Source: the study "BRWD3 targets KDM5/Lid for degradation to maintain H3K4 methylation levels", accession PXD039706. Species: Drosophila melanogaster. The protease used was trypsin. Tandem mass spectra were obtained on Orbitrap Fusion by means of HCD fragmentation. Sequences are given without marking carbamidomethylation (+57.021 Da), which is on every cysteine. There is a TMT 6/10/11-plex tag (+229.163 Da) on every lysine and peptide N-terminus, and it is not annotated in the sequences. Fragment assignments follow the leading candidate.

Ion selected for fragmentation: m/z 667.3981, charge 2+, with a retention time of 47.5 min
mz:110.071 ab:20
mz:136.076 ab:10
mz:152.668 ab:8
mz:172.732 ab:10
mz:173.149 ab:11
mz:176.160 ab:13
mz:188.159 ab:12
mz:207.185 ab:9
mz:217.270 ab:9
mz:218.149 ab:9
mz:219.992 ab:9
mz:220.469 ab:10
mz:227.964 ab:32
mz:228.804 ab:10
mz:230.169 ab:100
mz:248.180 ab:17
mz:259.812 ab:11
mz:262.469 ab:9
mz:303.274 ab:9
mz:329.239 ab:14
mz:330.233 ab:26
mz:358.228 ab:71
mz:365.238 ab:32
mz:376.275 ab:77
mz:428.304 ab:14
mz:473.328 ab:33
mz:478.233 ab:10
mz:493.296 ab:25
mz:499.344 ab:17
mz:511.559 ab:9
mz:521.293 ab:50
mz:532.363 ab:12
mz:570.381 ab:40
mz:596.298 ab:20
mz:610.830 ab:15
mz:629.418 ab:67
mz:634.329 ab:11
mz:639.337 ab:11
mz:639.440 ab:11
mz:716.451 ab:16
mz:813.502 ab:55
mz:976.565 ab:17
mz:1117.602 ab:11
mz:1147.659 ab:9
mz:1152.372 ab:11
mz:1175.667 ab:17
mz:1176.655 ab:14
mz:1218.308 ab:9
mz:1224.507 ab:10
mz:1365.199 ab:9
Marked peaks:
376.275 → y1
532.363 → y3
629.418 → y4
716.451 → y5
813.502 → y6
976.565 → y7
358.228 → b1
521.293 → b2
330.233 → a1
493.296 → a2
136.076 → immonium Y
230.169 → cleaved tag
Likeliest peptide: QYPSPGVK (prob. 0.99)
Modified residues: only the fixed ones
Formula: C56[13C]8H102N12[15N]2O16
Calculated mass: 1332.7807 Da
Mass error: +0.7 ppm
Share of listed intensity explained: 50%
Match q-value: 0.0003
Order not shown by the fragments: G6-V7